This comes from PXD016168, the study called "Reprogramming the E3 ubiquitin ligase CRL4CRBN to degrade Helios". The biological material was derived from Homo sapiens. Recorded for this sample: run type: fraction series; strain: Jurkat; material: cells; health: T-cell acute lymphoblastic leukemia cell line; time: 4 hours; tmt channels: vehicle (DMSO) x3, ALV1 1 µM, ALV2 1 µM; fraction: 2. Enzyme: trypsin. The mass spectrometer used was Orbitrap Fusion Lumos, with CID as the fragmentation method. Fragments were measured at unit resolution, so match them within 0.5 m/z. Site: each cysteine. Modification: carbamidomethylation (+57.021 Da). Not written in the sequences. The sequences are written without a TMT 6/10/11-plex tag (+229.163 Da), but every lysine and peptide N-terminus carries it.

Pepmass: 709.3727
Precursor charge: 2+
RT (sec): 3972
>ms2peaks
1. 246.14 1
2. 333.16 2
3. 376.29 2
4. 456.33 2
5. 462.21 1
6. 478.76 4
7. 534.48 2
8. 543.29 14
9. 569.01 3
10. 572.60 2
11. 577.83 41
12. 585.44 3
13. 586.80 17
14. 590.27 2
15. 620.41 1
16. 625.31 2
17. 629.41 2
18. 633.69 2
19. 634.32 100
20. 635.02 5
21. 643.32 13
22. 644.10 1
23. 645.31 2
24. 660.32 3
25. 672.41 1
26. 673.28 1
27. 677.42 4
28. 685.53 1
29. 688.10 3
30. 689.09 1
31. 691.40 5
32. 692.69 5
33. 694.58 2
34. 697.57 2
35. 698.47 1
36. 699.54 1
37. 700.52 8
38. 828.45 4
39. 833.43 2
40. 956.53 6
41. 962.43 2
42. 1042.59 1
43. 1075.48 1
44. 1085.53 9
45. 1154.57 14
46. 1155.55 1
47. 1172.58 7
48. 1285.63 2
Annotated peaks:
1154.57	b8-H2O
1085.53	b7
1172.58	b8
956.53	b6
828.45	b5
585.44	b3
456.33	b2
1285.63	b9
333.16	y3
462.21	y4
246.14	y2
Candidate peptides: {"IIEDQQESLN": 0.99}
Modified residues: only the fixed ones; Elemental formula: C57[13C]4H101N14[15N]O23; Theoretical neutral mass: 1416.7299 Da; Bond coverage: 7 of 9; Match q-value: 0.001; Source protein: Lupus La protein (SSB, P05455); Protein positions: 318-327; Cleavage: one end was not made by the enzyme; Stretches of unproven order: I1-I2, D4-Q5